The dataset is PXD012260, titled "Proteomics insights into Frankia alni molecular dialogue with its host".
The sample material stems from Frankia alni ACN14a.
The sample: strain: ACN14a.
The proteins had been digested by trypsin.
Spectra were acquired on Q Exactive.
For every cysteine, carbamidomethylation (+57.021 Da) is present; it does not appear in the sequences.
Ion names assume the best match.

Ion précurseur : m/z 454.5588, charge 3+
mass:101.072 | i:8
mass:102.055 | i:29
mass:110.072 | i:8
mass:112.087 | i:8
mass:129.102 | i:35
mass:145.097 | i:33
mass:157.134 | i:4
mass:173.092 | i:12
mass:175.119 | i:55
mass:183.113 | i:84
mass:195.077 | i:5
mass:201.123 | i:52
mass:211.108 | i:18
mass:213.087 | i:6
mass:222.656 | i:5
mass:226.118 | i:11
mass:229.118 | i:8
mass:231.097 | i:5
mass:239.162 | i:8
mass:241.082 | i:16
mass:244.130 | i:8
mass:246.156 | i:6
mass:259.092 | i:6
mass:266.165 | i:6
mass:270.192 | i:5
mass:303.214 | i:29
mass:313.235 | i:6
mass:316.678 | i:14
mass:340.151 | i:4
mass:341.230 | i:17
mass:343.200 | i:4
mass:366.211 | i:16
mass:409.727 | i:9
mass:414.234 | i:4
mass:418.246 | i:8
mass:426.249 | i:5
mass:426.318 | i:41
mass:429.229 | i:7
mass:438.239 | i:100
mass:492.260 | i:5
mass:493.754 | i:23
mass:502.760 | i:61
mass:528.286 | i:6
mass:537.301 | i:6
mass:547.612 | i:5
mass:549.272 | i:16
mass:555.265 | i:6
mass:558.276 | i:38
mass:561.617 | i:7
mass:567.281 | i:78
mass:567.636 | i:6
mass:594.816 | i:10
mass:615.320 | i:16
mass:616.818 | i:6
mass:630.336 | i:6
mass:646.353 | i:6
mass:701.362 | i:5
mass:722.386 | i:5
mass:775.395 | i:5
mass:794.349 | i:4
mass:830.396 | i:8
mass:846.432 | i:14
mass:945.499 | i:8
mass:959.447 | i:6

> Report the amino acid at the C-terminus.
That is arginine (R).

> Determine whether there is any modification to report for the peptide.
No modifications to list.

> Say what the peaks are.
| m/z | ion |
|---|---|
| 175.119 | y1 |
| 316.678 | y5++ |
| 366.211 | y6++ |
| 409.727 | y7++ |
| 438.239 | y8++ |
| 502.760 | y9++ |
| 567.281 | y10++ |
| 616.818 | y11++ |
| 229.118 | b2 |
| 528.286 | y4-NH3 |
| 615.320 | y5-NH3 |
| 429.229 | y8-H2O++ |
| 493.754 | y9-H2O++ |
| 558.276 | y10-H2O++ |
| 211.108 | b2-H2O |
| 340.151 | b3-H2O |
| 102.055 | a1 |
| 201.123 | a2 |
| 226.118 | internal GSV-H2O |
| 231.097 | internal EE-CO |
| 241.082 | internal EE-H2O |
| 244.130 | internal GSV |
| 259.092 | internal EE |
| 112.087 | immonium R-NH3 |

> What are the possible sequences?
EVEEGSVSVRDR
Confidence: secure, 99%
Other possibilities: none close

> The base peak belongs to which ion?
Peak at m/z 438.239, assigned y8++: the last 8 residues (GSVSVRDR), charge 2+.